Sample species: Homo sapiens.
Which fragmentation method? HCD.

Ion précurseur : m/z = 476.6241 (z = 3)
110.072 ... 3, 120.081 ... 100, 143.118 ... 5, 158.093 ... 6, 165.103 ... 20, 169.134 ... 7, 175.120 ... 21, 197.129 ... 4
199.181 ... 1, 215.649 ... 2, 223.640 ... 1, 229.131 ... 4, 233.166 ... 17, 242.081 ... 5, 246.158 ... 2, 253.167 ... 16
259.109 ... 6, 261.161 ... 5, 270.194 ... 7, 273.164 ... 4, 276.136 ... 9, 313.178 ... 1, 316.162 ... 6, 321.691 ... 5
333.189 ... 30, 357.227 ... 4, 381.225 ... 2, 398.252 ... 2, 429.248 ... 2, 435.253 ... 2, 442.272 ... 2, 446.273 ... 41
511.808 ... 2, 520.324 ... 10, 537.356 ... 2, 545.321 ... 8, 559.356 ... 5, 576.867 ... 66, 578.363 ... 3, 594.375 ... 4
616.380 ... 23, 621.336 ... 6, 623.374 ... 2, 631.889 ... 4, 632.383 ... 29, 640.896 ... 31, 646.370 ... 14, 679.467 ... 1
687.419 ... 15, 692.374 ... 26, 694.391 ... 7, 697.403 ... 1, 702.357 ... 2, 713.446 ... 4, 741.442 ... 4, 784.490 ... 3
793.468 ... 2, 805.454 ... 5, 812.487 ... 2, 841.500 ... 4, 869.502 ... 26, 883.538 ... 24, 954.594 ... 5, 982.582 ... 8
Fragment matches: 175.12 (y1) | 246.16 (y2) | 333.19 (y3) | 446.27 (y4) | 223.64 (y4^2+) | 559.36 (y5) | 616.38 (y6) | 687.42 (y7) | 883.54 (y9) | 442.27 (y9^2+) | 520.32 (y10^2+) | 576.87 (y11^2+) | 640.90 (y12^2+) | 276.14 (b2) | 545.32 (b4) | 273.16 (b4^2+) | 321.69 (b5^2+) | 741.44 (b6) | 812.49 (b7) | 869.50 (b8) | 435.25 (b8^2+) | 982.58 (b9) | 158.09 (y1-17) | 229.13 (y2-17) | 316.16 (y3-17) | 429.25 (y4-17) | 511.81 (y10-17^2+) | 631.89 (y12-18^2+) | 632.38 (y12-17^2+) | 259.11 (b2-17) | 313.18 (b5-17^2+) | 713.45 (a6) | 784.49 (a7) | 954.59 (a9) | 169.13 (int. PV-28) | 197.13 (int. PV) | 270.19 (int. LR) | 398.25 (int. QLR) | 120.08 (F immonium)
Candidates, best first:
1) FQLRPVAGLLSAR - near certain, 99%
Formula: C65H110N20O16
Share of listed intensity explained: 77%
Precursor neutral mass: 1426.850 Da